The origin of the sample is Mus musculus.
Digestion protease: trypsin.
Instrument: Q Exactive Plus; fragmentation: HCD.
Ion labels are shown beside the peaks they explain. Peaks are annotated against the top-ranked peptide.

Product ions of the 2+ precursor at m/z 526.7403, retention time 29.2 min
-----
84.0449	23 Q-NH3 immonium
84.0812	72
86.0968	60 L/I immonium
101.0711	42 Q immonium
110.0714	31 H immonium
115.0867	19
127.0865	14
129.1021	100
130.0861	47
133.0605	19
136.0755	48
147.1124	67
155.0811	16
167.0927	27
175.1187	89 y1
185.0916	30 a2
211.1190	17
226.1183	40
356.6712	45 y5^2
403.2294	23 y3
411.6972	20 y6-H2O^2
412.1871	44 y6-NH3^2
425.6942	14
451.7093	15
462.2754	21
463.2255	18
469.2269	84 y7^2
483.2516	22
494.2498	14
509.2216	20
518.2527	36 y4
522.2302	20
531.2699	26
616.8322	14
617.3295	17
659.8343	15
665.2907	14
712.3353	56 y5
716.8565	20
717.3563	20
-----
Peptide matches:
* DPQH[Carbamidomethyl]DLDR (good, 90%)
Chemical formula: C42H65N15O17; Calculated mass: 1051.4683 Da; Error: -2.1 ppm; Explained intensity: 44%